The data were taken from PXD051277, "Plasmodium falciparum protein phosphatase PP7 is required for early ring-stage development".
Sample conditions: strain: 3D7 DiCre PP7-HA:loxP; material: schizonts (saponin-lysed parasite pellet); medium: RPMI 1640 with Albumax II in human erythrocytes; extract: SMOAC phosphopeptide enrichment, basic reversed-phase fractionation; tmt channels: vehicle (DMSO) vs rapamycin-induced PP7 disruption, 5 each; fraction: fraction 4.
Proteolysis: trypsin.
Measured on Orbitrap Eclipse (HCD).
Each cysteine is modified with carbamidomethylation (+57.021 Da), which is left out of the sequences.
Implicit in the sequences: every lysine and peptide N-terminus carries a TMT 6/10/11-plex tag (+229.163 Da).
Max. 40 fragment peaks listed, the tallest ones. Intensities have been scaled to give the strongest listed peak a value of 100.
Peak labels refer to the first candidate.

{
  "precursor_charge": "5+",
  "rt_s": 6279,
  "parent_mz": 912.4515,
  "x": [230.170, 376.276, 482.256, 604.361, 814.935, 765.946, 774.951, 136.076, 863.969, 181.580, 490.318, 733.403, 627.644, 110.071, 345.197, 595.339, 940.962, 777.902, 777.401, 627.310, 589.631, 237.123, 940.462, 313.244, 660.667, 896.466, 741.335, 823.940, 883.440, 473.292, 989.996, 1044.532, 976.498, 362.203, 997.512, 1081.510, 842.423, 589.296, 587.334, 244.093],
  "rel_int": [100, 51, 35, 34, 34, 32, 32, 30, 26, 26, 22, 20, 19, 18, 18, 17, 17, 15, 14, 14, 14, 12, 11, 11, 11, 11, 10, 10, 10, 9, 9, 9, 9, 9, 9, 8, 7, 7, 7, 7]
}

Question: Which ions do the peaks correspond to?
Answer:
y1 +K: 376.276
y2 +N: 490.318
y3 +N: 604.361
y4 +E: 733.403
y5 +Y: 896.466
y6 +T: 997.512
b1 +D: 345.197
b2 +H: 482.256
b3 +I: 595.339
b4++ +Q: 362.203
b7 +END: 1081.510
b9++ +KD: 777.401
y2-NH3: 473.292
y3-NH3: 587.334
b11-H3PO4++: 883.440
b12-H3PO4++: 940.462
b13-H3PO4++: 989.996
internal EN: 244.093
imm H: 110.071
imm Y: 136.076
tag ion: 230.170
b9++ M+1: 777.902
b12-H3PO4++ M+1: 940.962

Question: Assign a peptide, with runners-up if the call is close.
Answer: DHIQENDKDET(ph)NVVNEVDLKDDEVTYENNK
Probability correct: 99%

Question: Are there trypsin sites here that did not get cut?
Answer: 2: after K8 and K20.

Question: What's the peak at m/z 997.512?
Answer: The peak at m/z 997.512 belongs to y6, i.e. the last 6 residues (TYENNK), charge 1+.

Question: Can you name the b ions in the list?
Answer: b1, b2, b3, b4, b7 and b9.